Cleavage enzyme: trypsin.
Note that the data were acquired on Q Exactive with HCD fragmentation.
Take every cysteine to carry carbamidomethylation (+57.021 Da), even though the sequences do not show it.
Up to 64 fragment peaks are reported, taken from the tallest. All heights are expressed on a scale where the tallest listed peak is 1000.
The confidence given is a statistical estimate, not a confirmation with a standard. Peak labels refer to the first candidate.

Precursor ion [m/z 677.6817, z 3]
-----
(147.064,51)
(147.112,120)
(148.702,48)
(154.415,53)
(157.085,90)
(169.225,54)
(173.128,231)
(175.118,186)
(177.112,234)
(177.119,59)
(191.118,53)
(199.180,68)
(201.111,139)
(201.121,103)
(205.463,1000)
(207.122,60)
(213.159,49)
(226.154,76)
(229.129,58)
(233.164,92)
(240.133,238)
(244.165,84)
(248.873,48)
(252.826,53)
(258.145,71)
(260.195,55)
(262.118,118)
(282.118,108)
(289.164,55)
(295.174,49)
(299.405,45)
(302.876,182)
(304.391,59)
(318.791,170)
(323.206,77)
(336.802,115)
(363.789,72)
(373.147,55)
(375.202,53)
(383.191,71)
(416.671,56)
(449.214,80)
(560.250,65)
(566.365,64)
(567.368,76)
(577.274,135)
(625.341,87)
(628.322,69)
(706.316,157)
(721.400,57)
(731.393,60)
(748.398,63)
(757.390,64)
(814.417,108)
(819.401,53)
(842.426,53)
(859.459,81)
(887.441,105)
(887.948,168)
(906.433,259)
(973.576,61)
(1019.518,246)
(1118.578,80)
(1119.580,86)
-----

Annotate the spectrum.
y1 +K	147.112
y4 +GNM	449.214
y5 +Q	577.274
y6 +E	706.316
y7 +L	819.401
y8 +S	906.433
y9 +L	1019.518
y10 +V	1118.578
y11++ +H	628.322
y16++	887.441
b3 +GSI	258.145
y5-NH3	560.250
b3-H2O	240.133
GSH internal	282.118
IFN internal	375.202
y16++ iso1	887.948
y10 iso1	1119.580

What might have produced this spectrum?
* GSIFNLGSHVLSLEQGNMK (0.99)

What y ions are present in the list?
y1, y4, y5, y6, y7, y8, y9, y10, y11 and y16.

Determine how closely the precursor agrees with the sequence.
The error is -1.1 ppm, given a calculated m/z of 677.6824.